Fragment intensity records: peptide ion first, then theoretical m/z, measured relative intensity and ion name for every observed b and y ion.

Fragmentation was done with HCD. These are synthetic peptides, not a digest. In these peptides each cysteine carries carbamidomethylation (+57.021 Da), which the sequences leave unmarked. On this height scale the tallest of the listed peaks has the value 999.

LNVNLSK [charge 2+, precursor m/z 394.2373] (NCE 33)
147.11	349	y1
228.13	593	b2
234.14	504	y2
280.67	55	y5 2+
327.20	98	b3
347.23	326	y3
441.25	105	b4
461.27	519	y4
560.34	867	y5
641.36	60	b6
674.38	999	y6

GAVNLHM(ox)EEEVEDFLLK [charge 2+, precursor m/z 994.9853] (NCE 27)
147.11	377	y1
228.13	211	b3
260.20	854	y2
342.18	293	b4
373.28	397	y3
455.26	369	b5
520.35	910	y4
563.75	181	b10 2+
592.32	835	b6
613.28	199	b11 2+
635.38	285	y5
677.80	96	b12 2+
735.31	952	b13 2+
739.36	310	b7
764.42	268	y6
767.86	999	y12 2+
808.85	378	b14 2+
824.40	346	y13 2+
863.49	164	y7
865.39	225	b15 2+
868.40	216	b8
881.42	693	y14 2+
921.93	84	b16 2+
930.96	288	y15 2+
966.47	54	y16 2+
992.53	191	y8
997.44	239	b9
1121.57	160	y9
1126.48	242	b10
1225.55	234	b11
1250.62	399	y10
1354.59	154	b12
1397.65	507	y11
1469.62	466	b13
1534.71	582	y12
1616.69	256	b14
1647.79	77	y13
1729.77	200	b15
1842.86	44	b16

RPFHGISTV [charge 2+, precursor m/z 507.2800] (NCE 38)
110.07	116	imm H
118.09	94	y1
219.13	210	y2
254.16	91	b2
269.65	588	b4 2+
298.16	999	b5 2+
306.17	25	y3
354.70	128	b6 2+
380.70	14	y7 2+
398.22	153	b7 2+
401.23	207	b3
448.74	18	b8 2+
538.29	249	b4
595.31	848	b5
613.33	16	y6
708.39	160	b6
760.40	13	y7
795.43	68	b7
896.47	21	b8

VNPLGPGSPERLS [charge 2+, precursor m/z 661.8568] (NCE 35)
214.12	382	b2
219.13	6	y2
311.17	87	b3
375.24	65	y3
421.72	106	y8 2+
424.26	12	b4
450.23	48	y9 2+
481.28	29	b5
504.28	11	y4
506.77	8	y10 2+
555.30	132	y11 2+
601.33	262	y5
612.32	6	y12 2+
688.36	68	y6
745.38	112	y7
842.44	568	y8
899.46	999	y9
1012.54	172	y10
1109.59	216	y11
1223.64	4	y12

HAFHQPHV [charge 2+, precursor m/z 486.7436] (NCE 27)
209.10	999	b2
255.15	211	y2
352.20	939	y3
356.17	172	b3
428.20	947	b7 2+
621.29	546	b5
764.38	785	y6
835.42	401	y7

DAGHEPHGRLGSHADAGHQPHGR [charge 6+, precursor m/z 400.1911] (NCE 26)
175.12	39	y1
185.10	51	y3 2+
187.07	177	b2
232.14	165	y2
233.63	600	y4 2+
244.46	20	y6 3+
287.15	124	y8 3+
297.66	18	y5 2+
325.49	37	y9 3+
349.17	100	y10 3+
366.19	163	y6 2+
369.20	230	y3
394.86	122	y11 3+
430.22	320	y8 2+
451.21	122	b13 3+
466.25	999	y4
474.89	155	b14 3+
479.22	147	b9 2+
487.73	254	y9 2+
510.19	143	b5
513.23	91	b15 3+
523.25	139	y10 2+
551.61	38	y16 3+
555.92	33	b17 3+
594.31	103	y5
597.29	71	y17 3+
607.79	40	b12 2+
711.83	51	b14 2+
833.38	24	b17 2+

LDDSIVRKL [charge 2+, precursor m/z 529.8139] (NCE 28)
132.10	375	y1
229.12	652	b2
260.20	109	y2
344.15	230	b3
358.24	214	y6 2+
415.76	940	y7 2+
416.30	190	y3
431.18	173	b4
464.27	177	b8 2+
473.27	953	y8 2+
515.37	800	y4
628.45	395	y5
715.48	573	y6
799.43	104	b7
830.51	999	y7
945.54	855	y8

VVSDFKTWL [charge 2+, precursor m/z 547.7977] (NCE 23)
132.10	97	y1
199.14	437	b2
286.18	37	b3
694.39	37	y5
777.41	38	b7
809.42	73	y6
896.45	999	y7
963.49	60	b8
995.52	99	y8

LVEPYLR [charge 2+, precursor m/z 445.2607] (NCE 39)
175.12	999	y1
213.16	173	b2
288.20	208	y2
548.32	738	y4
677.36	317	y5
776.43	126	y6

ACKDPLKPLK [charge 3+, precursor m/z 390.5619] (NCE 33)
147.11	904	y1
232.08	258	b2
260.20	240	y2
348.24	700	y6 2+
357.25	999	y3
475.20	802	b4
485.34	318	y4
549.82	168	y9 2+
598.43	225	y5
685.33	146	b6
695.48	343	y6

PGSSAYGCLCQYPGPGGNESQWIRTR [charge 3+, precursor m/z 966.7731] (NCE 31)
155.08	303	b2
175.12	80	y1
216.64	11	y3 2+
242.11	298	b3
273.18	12	y4 2+
276.17	38	y2
329.15	109	b4
366.22	29	y5 2+
400.18	174	b5
430.25	11	y6 2+
432.27	17	y3
473.76	80	y7 2+
538.29	18	y8 2+
545.35	12	y4
563.25	122	b6
595.31	18	y9 2+
620.27	24	b7
623.82	36	y10 2+
652.33	28	y11 2+
700.86	133	y12 2+
729.37	133	y13 2+
731.43	11	y5
777.89	999	y14 2+
780.30	40	b8
859.42	231	y15 2+
893.38	38	b9
923.45	98	y16 2+
946.52	44	y7
1003.47	255	y17 2+
1053.41	17	b10
1060.01	169	y18 2+
1140.03	163	y19 2+
1168.54	725	y20 2+
1181.47	34	b11
1250.07	496	y21 2+
1285.59	229	y22 2+
1329.10	144	y23 2+
1344.53	35	b12
1372.62	173	y24 2+
1401.13	334	y25 2+
1554.78	31	y14